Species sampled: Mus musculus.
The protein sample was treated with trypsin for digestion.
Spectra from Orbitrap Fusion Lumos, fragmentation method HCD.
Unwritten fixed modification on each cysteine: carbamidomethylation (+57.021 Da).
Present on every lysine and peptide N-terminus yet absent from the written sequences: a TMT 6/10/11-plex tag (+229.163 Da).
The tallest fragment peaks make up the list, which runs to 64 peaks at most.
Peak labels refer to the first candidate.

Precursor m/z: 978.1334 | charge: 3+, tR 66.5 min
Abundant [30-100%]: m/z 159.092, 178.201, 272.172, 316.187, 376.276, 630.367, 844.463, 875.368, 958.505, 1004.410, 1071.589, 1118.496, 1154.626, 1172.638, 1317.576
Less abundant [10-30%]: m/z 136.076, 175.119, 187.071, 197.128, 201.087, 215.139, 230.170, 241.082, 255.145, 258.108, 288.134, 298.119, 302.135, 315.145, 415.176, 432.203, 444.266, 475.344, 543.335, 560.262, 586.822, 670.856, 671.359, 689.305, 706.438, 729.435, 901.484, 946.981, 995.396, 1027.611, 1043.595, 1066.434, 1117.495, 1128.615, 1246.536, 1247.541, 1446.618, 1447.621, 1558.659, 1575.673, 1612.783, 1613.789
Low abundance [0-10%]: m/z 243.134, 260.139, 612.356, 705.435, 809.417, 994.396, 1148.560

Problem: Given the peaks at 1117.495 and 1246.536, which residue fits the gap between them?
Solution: The two peaks differ by 129.041; this matches glutamate (E), residue mass 129.043.

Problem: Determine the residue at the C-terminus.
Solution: R, that is, arginine.

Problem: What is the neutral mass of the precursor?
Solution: The calculation (m/z − 1.00728) × 3 returns 2931.378 Da.

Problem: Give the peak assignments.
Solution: 159.092 [imm. W] | 175.119 [y1] | 187.071 [EG internal] | 197.128 [LT-H2O internal] | 201.087 [EA internal] | 215.139 [LT internal] | 230.170 [cleaved tag] | 243.134 [EL internal] | 255.145 [y2-NH3] | 258.108 [QE internal] | 260.139 [TW-CO internal] | 272.172 [y2] | 288.134 [TW internal] | 302.135 [DVS internal] | 315.145 [WQ internal] | 415.176 [y3-NH3] | 432.203 [y3] | 444.266 [b2] | 543.335 [b3] | 560.262 [y4] | 612.356 [b4-H2O] | 630.367 [b4] | 689.305 [y5] | 729.435 [b5] | 844.463 [b6] | 875.368 [y7] | 901.484 [b7] | 958.505 [b8] | 1004.410 [y8] | 1043.595 [a9] | 1071.589 [b9] | 1117.495 [y9] | 1118.496 [y9 isotope] | 1154.626 [b10-H2O] | 1172.638 [b10] | 1246.536 [y10] | 1247.541 [y10 isotope] | 1317.576 [y11] | 1446.618 [y12] | 1447.621 [y12 isotope]

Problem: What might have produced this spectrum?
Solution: VDVSVDGGLTWQEAELEGEEQCPR
Certainty: 0.99